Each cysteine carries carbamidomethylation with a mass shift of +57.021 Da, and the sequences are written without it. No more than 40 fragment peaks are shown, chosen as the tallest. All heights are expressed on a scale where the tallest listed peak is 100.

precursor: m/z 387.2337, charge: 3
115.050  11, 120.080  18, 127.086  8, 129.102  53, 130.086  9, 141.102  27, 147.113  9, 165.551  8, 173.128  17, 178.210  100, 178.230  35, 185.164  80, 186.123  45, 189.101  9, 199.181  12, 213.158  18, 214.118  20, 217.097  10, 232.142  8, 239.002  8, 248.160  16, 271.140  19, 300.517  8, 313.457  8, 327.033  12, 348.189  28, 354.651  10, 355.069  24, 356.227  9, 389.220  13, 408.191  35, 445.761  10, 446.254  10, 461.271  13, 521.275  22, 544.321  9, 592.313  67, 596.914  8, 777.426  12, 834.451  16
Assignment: LVLK(gg)ALCTK
Estimated confidence: almost certain
Modifications: a diglycine remnant of ubiquitin on K4
Molecular formula: C51H94N14O14S
Theoretical neutral mass: 1158.6795 Da
Precursor error: -0.2 ppm
Matched intensity: 38%
Bonds covered: 7 of 8
From protein: Apoptosis regulator BAX (BAX, Q07812)
Protein's organism: Homo sapiens
Stretches of unproven order: L1-V2
Fragment annotation:
115.050  11 "n/a", 120.080  18 "n/a", 127.086  8 "n/a", 129.102  53 "y1-H2O", 130.086  9 "y1-NH3", 141.102  27 "n/a", 147.113  9 "y1", 165.551  8 "n/a", 173.128  17 "n/a", 178.210  100 "n/a", 178.230  35 "n/a", 185.164  80 "a2", 186.123  45 "n/a", 189.101  9 "n/a", 199.181  12 "n/a", 213.158  18 "b2", 214.118  20 "n/a", 217.097  10 "n/a", 232.142  8 "n/a", 239.002  8 "n/a", 248.160  16 "y2", 271.140  19 "n/a", 300.517  8 "n/a", 313.457  8 "n/a", 327.033  12 "n/a", 348.189  28 "n/a", 354.651  10 "n/a", 355.069  24 "n/a", 356.227  9 "n/a", 389.220  13 "n/a", 408.191  35 "y3", 445.761  10 "n/a", 446.254  10 "n/a", 461.271  13 "n/a", 521.275  22 "y4", 544.321  9 "n/a", 592.313  67 "y5", 596.914  8 "n/a", 777.426  12 "n/a", 834.451  16 "y6"

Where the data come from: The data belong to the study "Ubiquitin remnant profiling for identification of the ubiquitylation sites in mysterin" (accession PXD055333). The sample derives from Homo sapiens. Recorded for this sample: strain: HEK293T; material: cells; genotype: mysterin RING finger mutant (H4014N) overexpression; extract: K-ε-GG ubiquitin remnant peptide enrichment. Peptides were produced with trypsin as the protease. Spectra from Orbitrap Fusion Lumos, fragmentation method HCD.